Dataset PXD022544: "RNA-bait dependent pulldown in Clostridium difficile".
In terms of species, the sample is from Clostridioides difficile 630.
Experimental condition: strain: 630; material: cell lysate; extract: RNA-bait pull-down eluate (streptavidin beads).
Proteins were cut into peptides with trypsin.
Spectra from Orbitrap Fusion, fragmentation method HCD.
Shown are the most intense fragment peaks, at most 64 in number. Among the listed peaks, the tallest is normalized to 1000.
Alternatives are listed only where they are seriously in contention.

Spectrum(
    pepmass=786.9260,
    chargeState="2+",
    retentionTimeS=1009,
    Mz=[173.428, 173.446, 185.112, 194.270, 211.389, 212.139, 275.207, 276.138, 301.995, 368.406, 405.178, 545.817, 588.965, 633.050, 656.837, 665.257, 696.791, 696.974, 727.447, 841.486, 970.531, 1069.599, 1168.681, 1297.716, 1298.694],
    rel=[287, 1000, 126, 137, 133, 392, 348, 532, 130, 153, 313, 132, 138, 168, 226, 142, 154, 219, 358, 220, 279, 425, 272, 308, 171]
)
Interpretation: M[+15.9949]KEVVENPNAAVKK 0.99
Modifications: oxidation on M1
Formula: C67H117N19O22S
Calculated mass: 1571.8341 Da
Mass error: +2.1 ppm
Matched intensity: 51%
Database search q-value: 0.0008
From protein: (R)-2-hydroxyisocaproyl-CoA dehydratase beta subunit (hadC, Q5U923)
Position in protein: 8-21
Species: Clostridioides difficile
Observed mass: 1571.837 Da
Assignments: 276.138: b2, 1069.599: y10, 212.139: b2-CH4SO, 727.447: y7, 275.207: y2, 405.178: b3, 1297.716: y12, 970.531: y9, 1168.681: y11, 841.486: y8